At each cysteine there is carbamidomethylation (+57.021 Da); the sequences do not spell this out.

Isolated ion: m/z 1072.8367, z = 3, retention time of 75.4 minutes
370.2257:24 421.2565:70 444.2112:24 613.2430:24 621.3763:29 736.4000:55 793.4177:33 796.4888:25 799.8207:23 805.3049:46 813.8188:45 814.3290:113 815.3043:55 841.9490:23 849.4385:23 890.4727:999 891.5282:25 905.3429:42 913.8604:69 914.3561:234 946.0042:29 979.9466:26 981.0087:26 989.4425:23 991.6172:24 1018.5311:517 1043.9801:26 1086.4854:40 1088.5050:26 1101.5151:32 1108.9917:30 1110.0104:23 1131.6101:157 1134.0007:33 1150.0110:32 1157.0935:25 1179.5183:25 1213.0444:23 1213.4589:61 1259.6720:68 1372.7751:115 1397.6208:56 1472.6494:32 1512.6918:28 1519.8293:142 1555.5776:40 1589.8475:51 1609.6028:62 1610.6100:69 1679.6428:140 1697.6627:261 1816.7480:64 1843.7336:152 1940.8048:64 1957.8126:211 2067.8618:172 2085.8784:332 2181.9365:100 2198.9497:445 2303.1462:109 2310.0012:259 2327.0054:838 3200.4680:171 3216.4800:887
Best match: TSDHPSSSDPSDNGGNAAFLQLQPGDTVFVR
Confidence in the match: probable
Modifications: none
Theoretical neutral mass: 3215.4756 Da
Intensity explained: 83%
Cleavages seen: 14 of 30
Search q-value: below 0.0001
Observed mass: 3215.488 Da
Peaks accounted for:
890.4727: y8+
3216.4800: precursor+
2327.0054: b23+
1018.5311: y9+
2198.9497: b22+
2085.8784: b21+
1697.6627: b18+
2310.0012: b23-NH3+
914.3561: b9+
1957.8126: b20+
2067.8618: b21-H2O+
1131.6101: y10+
1519.8293: y13+
1679.6428: b18-H2O+
1372.7751: y12+
2303.1462: y22+
2181.9365: b22-NH3+
421.2565: y3+
1610.6100: b17-NH3+ M+1
913.8604: b19-H2O++
1259.6720: y11+
1940.8048: b20-NH3+
1609.6028: b17-NH3+
1213.4589: b12+
736.4000: y6+
805.3049: b17-NH3++
813.8188: b17++
1555.5776: b16+
793.4177: y7+
621.3763: y5+
1512.6918: b30-H2O++

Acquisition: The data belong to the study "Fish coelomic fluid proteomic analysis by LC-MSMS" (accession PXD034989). The digesting enzyme was trypsin. The instrument in this experiment was timsTOF Pro.